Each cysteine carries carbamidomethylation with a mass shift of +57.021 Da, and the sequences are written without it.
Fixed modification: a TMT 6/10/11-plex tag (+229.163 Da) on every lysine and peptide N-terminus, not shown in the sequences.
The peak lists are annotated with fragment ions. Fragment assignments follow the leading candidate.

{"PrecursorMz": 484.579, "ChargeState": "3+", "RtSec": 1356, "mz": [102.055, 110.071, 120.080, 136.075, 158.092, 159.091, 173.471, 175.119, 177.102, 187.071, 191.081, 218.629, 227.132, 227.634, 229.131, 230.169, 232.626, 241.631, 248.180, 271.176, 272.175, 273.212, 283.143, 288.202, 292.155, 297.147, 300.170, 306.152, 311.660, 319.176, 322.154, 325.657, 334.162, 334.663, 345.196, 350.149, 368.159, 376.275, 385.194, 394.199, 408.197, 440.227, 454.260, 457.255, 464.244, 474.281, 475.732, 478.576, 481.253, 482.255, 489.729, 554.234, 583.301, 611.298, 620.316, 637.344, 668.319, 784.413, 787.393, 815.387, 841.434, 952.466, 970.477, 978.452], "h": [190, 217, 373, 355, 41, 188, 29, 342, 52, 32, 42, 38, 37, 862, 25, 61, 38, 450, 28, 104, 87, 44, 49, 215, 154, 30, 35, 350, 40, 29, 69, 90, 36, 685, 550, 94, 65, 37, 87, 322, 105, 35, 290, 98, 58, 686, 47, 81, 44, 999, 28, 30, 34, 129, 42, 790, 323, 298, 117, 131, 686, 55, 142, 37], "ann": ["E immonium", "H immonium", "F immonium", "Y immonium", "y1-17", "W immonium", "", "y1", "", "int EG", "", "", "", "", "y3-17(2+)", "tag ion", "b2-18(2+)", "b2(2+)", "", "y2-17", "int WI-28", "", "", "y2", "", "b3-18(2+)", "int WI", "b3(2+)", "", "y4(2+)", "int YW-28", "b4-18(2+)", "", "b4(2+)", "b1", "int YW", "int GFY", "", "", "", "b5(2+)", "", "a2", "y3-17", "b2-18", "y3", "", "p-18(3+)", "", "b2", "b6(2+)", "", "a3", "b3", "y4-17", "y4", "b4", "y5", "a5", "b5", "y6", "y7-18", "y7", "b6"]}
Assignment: DHEGFYWIR
How sure: near certain
Mods: only the fixed ones | Elemental formula: C66[13C]4H95N16[15N]O17 | Calculated monoisotopic mass: 1450.7196 Da | Explained intensity: 83% | Cleavages seen: 8 of 8 | Protein: Acetyl-coenzyme A synthetase (CTHT_0004420, G0RZW2) | Position in protein: 888-896 | Organism: Chaetomium thermophilum | Measured neutral mass: 1450.715 Da | Stretches of unproven order: none

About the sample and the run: The sample derives from Thermochaetoides thermophila. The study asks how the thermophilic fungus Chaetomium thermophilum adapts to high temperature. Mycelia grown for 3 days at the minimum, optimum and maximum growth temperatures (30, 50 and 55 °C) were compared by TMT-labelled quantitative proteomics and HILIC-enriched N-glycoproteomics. Sample conditions: strain: CGMCC 3.17990; material: mycelium; medium: CCM medium; time: 3 days growth; temperature: 30, 50 and 55 °C mixed in one TMT set; fraction: 1. The proteins had been digested by trypsin. Measured on Q Exactive Plus (HCD).